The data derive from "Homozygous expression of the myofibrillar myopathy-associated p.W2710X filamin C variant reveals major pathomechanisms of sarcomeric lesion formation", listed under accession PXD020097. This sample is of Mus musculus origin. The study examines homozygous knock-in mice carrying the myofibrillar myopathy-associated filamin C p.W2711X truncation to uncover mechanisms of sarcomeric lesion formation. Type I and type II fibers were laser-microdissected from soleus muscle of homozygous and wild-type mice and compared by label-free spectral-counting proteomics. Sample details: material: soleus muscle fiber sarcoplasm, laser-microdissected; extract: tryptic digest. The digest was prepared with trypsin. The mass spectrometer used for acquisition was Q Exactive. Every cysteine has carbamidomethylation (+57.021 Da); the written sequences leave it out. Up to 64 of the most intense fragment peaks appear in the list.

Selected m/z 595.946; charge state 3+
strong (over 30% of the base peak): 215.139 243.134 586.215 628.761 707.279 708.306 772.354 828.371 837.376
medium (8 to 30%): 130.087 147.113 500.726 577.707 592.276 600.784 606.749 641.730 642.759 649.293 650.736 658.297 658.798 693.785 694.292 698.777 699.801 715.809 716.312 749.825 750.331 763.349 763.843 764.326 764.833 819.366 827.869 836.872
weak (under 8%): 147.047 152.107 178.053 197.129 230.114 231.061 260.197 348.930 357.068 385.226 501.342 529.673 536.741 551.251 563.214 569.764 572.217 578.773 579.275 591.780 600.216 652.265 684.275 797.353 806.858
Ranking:
* LELDDVTSNMEQIIK and a calcium ion in place of two protons (+37.947 Da), position not fixed by the fragments | 90%
Measured neutral mass: 1784.816 Da
Fragment ions: y1 147.11, y2 260.20, y4 501.34, y8^2+ 500.73, y9^2+ 551.25, y10^2+ 600.78, y11^2+ 658.30, y12^2+ 715.81, y13^2+ 772.35, y14^2+ 836.87, b2 243.13, y1-17 130.09, y10-18^2+ 591.78, y10-17^2+ 592.28, y11-18^2+ 649.29, y13-18^2+ 763.35, y13-17^2+ 763.84, y14-18^2+ 827.87, a2 215.14, internal-DD 231.06, y11^2+ isotope 658.80, y12^2+ isotope 716.31, y14-18^2+ isotope 828.37, y14^2+ isotope 837.38